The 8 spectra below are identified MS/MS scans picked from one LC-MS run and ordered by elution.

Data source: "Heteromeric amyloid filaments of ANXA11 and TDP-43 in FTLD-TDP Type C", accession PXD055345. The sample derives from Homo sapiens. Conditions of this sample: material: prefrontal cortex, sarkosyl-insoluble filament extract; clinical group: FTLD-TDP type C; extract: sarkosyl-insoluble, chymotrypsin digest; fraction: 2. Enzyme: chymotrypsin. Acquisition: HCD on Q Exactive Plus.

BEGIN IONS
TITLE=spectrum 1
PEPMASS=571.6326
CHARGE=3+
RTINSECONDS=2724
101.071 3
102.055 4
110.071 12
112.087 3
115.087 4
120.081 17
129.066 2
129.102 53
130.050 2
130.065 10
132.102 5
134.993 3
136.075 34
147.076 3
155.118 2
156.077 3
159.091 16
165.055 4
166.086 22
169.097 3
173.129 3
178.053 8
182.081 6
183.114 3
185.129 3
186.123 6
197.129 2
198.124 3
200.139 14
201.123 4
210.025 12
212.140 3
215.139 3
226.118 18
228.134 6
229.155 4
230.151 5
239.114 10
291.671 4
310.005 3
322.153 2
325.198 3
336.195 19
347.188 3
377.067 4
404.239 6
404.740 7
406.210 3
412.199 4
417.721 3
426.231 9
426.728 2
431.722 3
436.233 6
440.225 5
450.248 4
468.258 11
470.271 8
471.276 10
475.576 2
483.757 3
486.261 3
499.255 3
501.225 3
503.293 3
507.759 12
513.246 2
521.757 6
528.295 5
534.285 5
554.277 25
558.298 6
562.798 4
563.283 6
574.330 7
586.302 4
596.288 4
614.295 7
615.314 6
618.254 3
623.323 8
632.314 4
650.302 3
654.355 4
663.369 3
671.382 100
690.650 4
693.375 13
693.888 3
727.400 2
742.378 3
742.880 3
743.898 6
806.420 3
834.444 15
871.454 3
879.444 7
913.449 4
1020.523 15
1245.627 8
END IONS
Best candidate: TKTHPQWYPARQSL, probability 99%
Modifications: none
Precursor mass error: -2.0 ppm
Bonds covered: 10 of 13
Species: Homo sapiens
Precursor neutral mass: 1711.876 Da
Annotated peaks: {"101.07": "imm. Q", "110.07": "imm. H", "112.09": "imm. R-NH3", "132.10": "y1", "136.08": "imm. Y", "159.09": "imm. W", "169.10": "int. PA", "201.12": "y2-H2O", "212.14": "b2-H2O", "226.12": "b4-NH3^2", "230.15": "b2", "239.11": "int. TH", "325.20": "int. PAR", "336.20": "y6^2", "347.19": "y3", "412.20": "int. PQW", "417.72": "y7^2", "440.23": "b7^2", "450.25": "b4-H2O", "468.26": "b4", "486.26": "y4-NH3", "503.29": "y4", "513.25": "b8-NH3^2", "521.76": "b8^2", "574.33": "y5", "623.32": "y10^2", "654.36": "y6-NH3", "671.38": "y6", "693.38": "b6", "742.38": "y12^2", "742.88": "y12^2 13C", "806.42": "y13^2", "834.44": "y7", "879.44": "b7", "1020.52": "y8", "1245.63": "y10"}

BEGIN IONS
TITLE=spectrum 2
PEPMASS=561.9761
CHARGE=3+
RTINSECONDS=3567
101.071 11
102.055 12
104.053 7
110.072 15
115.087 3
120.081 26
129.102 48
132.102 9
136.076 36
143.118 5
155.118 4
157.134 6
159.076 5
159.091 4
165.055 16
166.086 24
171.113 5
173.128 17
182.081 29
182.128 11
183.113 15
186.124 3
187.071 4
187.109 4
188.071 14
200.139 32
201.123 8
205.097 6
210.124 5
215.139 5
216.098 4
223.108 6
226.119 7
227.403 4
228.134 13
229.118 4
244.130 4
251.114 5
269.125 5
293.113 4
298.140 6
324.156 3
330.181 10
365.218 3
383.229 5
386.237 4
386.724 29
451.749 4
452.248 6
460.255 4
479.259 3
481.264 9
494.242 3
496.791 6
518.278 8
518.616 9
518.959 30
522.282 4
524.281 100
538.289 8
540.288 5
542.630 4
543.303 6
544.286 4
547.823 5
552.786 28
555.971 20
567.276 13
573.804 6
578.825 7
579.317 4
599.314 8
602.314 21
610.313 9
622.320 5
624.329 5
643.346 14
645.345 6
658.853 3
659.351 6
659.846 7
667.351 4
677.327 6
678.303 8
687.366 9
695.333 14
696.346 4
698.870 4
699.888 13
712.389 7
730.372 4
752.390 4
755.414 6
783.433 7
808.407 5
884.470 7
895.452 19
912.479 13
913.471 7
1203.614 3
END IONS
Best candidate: ERLEALAEERAQRL, probability 99%
Modifications: none
Precursor mass error: +0.1 ppm
Bonds covered: 8 of 13
Species: Homo sapiens
Precursor neutral mass: 1682.906 Da
Annotated peaks: {"101.07": "imm. Q", "102.06": "a1", "132.10": "y1", "269.13": "b2-NH3", "386.72": "y6^2", "518.96": "y13^3", "543.30": "y9^2", "555.97": "p-H2O^3", "578.83": "y10^2", "599.31": "b5", "643.35": "y11^2", "699.89": "y12^2", "755.41": "y6-NH3", "783.43": "b7", "895.45": "b8-NH3", "912.48": "b8"}

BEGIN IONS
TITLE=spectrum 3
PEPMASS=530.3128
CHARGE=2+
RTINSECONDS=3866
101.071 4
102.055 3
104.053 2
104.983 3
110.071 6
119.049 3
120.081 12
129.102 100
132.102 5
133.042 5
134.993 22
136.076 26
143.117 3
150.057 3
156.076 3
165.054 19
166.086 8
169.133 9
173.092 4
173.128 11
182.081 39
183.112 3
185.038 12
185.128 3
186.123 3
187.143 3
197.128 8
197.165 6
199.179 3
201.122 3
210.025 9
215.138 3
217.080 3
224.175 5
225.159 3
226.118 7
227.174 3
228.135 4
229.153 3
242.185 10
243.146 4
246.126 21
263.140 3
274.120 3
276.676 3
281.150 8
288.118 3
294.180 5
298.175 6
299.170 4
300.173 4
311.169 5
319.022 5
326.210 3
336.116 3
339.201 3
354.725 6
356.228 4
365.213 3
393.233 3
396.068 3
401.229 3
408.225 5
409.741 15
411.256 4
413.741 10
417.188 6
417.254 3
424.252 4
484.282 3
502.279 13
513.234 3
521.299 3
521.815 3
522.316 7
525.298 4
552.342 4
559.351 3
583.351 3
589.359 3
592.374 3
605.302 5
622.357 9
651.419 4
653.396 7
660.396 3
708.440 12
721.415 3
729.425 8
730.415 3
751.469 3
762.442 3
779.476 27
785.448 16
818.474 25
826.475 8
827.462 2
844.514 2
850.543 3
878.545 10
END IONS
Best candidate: KLNPVVGAVY, probability 99%
Modifications: none
Precursor mass error: -1.3 ppm
Bonds covered: 7 of 9
Precursor neutral mass: 1058.611 Da
Annotated peaks: {"136.08": "imm. Y", "182.08": "y1", "224.18": "b2-H2O", "225.16": "b2-NH3", "228.14": "int. VGA", "242.19": "b2", "263.14": "y2-H2O", "276.68": "b5^2", "281.15": "y2", "311.17": "int. NPV", "326.21": "b6^2", "339.20": "b3-NH3", "354.73": "b7^2", "356.23": "b3", "424.25": "int. LNPV", "552.34": "b5", "651.42": "b6", "708.44": "b7", "762.44": "b8-NH3", "779.48": "b8", "878.55": "b9"}

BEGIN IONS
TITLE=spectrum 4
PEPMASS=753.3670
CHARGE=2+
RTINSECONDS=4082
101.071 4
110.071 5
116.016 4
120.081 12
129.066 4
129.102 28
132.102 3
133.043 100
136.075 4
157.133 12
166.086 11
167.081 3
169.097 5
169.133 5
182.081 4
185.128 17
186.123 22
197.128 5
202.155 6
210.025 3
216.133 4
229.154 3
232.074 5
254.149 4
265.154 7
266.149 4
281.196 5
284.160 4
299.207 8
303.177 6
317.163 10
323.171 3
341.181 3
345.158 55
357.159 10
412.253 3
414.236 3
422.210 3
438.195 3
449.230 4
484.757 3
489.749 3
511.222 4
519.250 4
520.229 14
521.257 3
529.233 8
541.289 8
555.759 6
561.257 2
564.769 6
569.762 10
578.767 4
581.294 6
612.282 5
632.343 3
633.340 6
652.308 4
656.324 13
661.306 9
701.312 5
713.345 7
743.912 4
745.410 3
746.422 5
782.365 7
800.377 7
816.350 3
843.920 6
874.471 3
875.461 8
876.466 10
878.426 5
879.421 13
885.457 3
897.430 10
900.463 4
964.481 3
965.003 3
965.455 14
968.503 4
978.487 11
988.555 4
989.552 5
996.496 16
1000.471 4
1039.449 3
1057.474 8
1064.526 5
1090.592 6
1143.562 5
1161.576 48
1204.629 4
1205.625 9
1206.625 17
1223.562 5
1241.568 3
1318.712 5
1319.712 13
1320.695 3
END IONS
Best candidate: LAC(cam)PVSKEDGPSVF, probability 99%
Modifications: carbamidomethylation on C3
Precursor mass error: -2.5 ppm
Bonds covered: 9 of 13
Species: Homo sapiens
Precursor neutral mass: 1504.719 Da
Annotated peaks: {"120.08": "imm. F", "133.04": "imm. C(cam)", "157.13": "a2", "166.09": "y1", "185.13": "b2", "265.15": "y2", "266.15": "int. PVS-H2O", "284.16": "int. PVS", "317.16": "a3", "341.18": "int. GPSV", "345.16": "b3", "357.16": "int. C(cam)PV", "412.25": "int. PVSK", "581.29": "y11^2", "612.28": "b12-H2O^2", "652.31": "y12-H2O^2", "656.32": "int. PVSKED", "661.31": "y12^2", "878.43": "y8", "885.46": "b8", "965.46": "y9", "1000.47": "b9", "1064.53": "y10", "1143.56": "y11-H2O", "1161.58": "y11", "1223.56": "b12-H2O", "1241.57": "b12"}

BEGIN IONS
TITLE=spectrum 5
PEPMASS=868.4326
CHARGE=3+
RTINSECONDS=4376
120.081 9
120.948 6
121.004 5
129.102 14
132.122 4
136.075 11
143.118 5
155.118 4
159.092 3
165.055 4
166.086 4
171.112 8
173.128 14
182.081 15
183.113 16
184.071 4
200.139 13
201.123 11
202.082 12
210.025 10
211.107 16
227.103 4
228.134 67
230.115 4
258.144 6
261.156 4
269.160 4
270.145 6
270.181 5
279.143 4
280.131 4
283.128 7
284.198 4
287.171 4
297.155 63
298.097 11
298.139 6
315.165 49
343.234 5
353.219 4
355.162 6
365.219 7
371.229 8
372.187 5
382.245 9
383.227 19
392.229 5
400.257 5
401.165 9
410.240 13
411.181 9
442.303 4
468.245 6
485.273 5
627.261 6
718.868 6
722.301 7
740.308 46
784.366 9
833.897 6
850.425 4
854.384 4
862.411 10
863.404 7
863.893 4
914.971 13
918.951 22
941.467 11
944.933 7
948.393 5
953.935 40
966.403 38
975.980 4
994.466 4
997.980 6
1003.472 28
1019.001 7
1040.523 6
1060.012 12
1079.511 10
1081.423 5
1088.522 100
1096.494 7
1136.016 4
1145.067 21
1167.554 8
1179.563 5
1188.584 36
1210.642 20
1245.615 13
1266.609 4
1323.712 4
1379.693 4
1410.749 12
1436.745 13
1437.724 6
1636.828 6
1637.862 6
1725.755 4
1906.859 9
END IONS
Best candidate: INSIGIVPSVREKEDPEPSTDGTY, probability 99%
Modifications: none
Precursor mass error: -0.1 ppm
Bonds covered: 12 of 23
Species: Homo sapiens
Precursor neutral mass: 2602.276 Da
Annotated peaks: {"136.08": "imm. Y", "143.12": "int. IG-CO", "171.11": "int. IG", "173.13": "int. SI-CO", "182.08": "y1", "183.11": "int. SI-H2O", "184.07": "int. NS-H2O", "200.14": "a2", "201.12": "int. SI", "202.08": "int. NS", "211.11": "b2-NH3", "227.10": "int. PE", "228.13": "b2", "258.14": "int. EK", "270.18": "int. GIV", "283.13": "y2", "284.20": "int. IGI", "287.17": "a3", "297.16": "b3-H2O", "298.14": "b3-NH3", "315.17": "b3", "371.23": "int. SIGI", "372.19": "int. NSIG", "383.23": "int. VPSV", "401.17": "int. PSTD", "410.24": "b4-H2O", "468.25": "b5-NH3", "485.27": "b5", "627.26": "int. PEPSTD", "722.30": "y7-H2O", "740.31": "y7", "944.93": "y17-H2O^2", "948.39": "y9-H2O", "953.94": "y17^2", "966.40": "y9", "994.47": "y18-H2O^2", "1003.47": "y18^2", "1060.01": "y19^2", "1079.51": "y20-H2O^2", "1081.42": "y10", "1088.52": "y20^2", "1145.07": "y21^2", "1179.56": "y22-H2O^2", "1188.58": "y22^2", "1245.62": "y23^2", "1637.86": "b15", "1906.86": "y17"}

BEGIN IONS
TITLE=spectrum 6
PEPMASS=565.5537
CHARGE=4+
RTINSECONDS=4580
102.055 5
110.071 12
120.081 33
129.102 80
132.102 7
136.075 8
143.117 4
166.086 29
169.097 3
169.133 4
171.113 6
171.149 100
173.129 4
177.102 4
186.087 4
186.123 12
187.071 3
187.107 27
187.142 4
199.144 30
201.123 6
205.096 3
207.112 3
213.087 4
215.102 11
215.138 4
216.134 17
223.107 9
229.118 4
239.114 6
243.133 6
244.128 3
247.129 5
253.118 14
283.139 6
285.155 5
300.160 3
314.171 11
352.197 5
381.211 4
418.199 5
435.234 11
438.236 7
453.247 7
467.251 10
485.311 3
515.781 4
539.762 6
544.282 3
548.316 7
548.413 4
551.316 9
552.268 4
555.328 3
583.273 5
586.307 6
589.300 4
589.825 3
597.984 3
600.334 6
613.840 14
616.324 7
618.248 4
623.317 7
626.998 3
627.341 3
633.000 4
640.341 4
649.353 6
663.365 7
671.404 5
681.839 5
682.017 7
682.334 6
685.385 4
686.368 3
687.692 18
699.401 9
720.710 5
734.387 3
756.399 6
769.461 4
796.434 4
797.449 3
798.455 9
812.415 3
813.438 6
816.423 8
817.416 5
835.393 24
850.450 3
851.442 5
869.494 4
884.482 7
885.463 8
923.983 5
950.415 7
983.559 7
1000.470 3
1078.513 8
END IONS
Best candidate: VVDVSKGIVNAVKDPDANGKSF, probability 99%
Modifications: none
Precursor mass error: -2.2 ppm
Bonds covered: 17 of 21
Species: Homo sapiens
Precursor neutral mass: 2258.186 Da
Annotated peaks: {"120.08": "imm. F", "143.12": "int. GI-CO", "166.09": "y1", "169.10": "int. VS-H2O", "171.11": "int. GI", "171.15": "a2", "186.09": "int. NA", "186.12": "int. KG", "187.07": "int. DA", "187.11": "int. VS", "199.14": "b2", "213.09": "int. DP", "215.10": "int. VD", "216.13": "int. SK", "244.13": "int. KD", "253.12": "y2", "285.16": "int. VNA", "314.17": "b3", "381.21": "y3", "418.20": "y8^2", "438.24": "y4", "539.76": "y10^2", "552.27": "y5", "589.30": "y11^2", "616.32": "y18^3", "623.32": "y6", "627.00": "b19^3", "649.35": "y19^3", "681.84": "y13^2", "682.33": "y13^2 13C", "685.39": "b7", "687.69": "y20^3", "720.71": "y21^3", "816.42": "y16^2", "835.39": "y8", "923.98": "y18^2", "950.42": "y9", "1078.51": "y10"}

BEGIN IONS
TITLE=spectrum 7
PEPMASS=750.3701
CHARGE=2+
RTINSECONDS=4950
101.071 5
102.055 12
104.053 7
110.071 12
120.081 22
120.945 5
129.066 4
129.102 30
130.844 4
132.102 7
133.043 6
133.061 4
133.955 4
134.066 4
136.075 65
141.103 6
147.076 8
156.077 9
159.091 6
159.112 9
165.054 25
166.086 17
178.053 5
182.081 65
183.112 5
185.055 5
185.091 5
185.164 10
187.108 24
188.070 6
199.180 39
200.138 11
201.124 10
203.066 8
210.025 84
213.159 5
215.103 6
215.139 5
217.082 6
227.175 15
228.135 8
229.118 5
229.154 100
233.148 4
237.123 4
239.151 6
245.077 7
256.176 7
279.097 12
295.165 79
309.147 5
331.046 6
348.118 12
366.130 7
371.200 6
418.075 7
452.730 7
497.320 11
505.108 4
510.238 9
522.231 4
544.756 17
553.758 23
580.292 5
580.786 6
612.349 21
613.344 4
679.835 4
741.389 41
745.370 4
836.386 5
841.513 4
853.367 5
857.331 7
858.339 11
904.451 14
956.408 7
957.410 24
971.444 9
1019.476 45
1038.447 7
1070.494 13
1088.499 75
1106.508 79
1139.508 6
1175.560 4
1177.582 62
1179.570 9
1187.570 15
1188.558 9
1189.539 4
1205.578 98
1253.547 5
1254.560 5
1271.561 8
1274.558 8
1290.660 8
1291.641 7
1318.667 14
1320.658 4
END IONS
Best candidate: VRLQDEYDSVLY, probability 99%
Modifications: none
Precursor mass error: -3.1 ppm
Bonds covered: 9 of 11
Species: Homo sapiens
Precursor neutral mass: 1498.726 Da
Annotated peaks: {"101.07": "imm. Q", "102.06": "imm. E", "136.08": "imm. Y", "159.11": "int. SV-CO", "182.08": "y1", "185.06": "int. DS-H2O", "185.16": "int. VL-CO", "187.11": "int. SV", "203.07": "int. DS", "213.16": "int. VL", "217.08": "int. DE-CO", "239.15": "b2-NH3", "245.08": "int. DE", "256.18": "b2", "279.10": "int. YD", "295.17": "y2", "348.12": "int. YDS-H2O", "366.13": "int. YDS", "371.20": "b6^2", "452.73": "b7^2", "497.32": "b4", "510.24": "b8^2", "544.76": "b9-H2O^2", "553.76": "b9^2", "612.35": "b5", "741.39": "b6", "904.45": "b7", "1019.48": "b8", "1088.50": "b9-H2O", "1106.51": "b9", "1177.58": "a10", "1187.57": "b10-H2O", "1188.56": "b10-NH3", "1205.58": "b10", "1290.66": "a11", "1318.67": "b11"}

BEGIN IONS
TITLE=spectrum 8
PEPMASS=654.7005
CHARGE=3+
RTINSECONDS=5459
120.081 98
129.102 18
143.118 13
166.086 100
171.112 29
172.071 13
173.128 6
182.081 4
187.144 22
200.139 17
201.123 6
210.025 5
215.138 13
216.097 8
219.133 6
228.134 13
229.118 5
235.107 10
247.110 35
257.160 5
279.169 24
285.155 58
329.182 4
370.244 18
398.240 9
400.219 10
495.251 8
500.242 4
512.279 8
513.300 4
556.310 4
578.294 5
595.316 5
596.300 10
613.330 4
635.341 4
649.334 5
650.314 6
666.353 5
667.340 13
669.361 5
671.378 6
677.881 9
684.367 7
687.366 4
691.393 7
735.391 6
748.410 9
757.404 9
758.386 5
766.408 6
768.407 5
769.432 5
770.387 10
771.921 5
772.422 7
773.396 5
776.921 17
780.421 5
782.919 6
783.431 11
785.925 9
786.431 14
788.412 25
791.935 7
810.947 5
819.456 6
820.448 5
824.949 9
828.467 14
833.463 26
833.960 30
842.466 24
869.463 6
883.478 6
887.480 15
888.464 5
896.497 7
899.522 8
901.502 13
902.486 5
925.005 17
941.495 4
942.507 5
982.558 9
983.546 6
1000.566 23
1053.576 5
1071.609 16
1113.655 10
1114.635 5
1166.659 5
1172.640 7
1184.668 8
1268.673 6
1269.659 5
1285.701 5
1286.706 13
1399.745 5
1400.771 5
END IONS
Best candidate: IGNLNTALVKKSDVETIF, probability 99%
Modifications: none
Precursor mass error: -1.9 ppm
Bonds covered: 11 of 17
Species: Homo sapiens
Precursor neutral mass: 1961.080 Da
Annotated peaks: {"120.08": "imm. F", "143.12": "a2", "166.09": "y1", "171.11": "b2", "172.07": "int. GN", "187.14": "int. TI-CO", "200.14": "int. NL-CO", "201.12": "int. VE-CO", "215.14": "int. TI", "216.10": "int. NT", "228.13": "int. NL", "229.12": "int. VE", "257.16": "a3", "279.17": "y2", "285.16": "b3", "329.18": "int. LNT", "370.24": "a4", "398.24": "b4", "400.22": "int. LNTA", "495.25": "b5-NH3", "512.28": "b5", "595.32": "b6-H2O", "596.30": "b6-NH3", "613.33": "b6", "666.35": "b7-H2O", "667.34": "b7-NH3", "677.88": "b13^2", "684.37": "b7", "780.42": "b8-NH3", "783.43": "b15-NH3^2", "791.94": "b15^2", "833.46": "b16-H2O^2", "833.96": "b16-NH3^2", "842.47": "b16^2", "887.48": "y16-H2O^2", "896.50": "y16^2", "925.01": "y17^2"}